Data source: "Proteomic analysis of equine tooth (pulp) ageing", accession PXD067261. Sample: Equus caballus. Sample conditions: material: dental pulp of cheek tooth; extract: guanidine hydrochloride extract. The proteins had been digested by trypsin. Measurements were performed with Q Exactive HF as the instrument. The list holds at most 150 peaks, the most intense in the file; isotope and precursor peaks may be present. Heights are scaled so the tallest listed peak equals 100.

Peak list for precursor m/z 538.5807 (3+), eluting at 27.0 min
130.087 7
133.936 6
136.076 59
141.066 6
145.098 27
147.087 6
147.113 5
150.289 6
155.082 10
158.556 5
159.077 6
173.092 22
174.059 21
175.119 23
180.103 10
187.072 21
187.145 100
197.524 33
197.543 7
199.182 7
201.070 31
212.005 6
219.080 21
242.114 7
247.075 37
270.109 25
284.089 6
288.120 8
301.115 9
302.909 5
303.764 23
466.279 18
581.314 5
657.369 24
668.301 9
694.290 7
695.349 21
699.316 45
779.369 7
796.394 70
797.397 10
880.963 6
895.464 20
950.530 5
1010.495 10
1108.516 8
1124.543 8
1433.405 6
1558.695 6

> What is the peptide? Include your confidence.
1. MDATANDVTNDRYK	almost certain

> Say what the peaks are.
796.39 is y6 | 136.08 is immonium Y | 247.08 is b2 | 270.11 is DAT-H2O internal | 695.35 is y5 | 219.08 is a2 | 895.46 is y7 | 466.28 is y3 | 797.40 is y6 M+1 | 1010.50 is y8 | 301.12 is AND internal | 288.12 is DAT internal | 1124.54 is y9 | 130.09 is y1-NH3 | 779.37 is y6-NH3 | 581.31 is y4 | 147.11 is y1

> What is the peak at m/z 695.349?
The signal at m/z 695.349 is annotated y5: the last 5 residues (NDRYK), charge 1+.

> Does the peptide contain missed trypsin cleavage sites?
1; cleavage was missed after R12.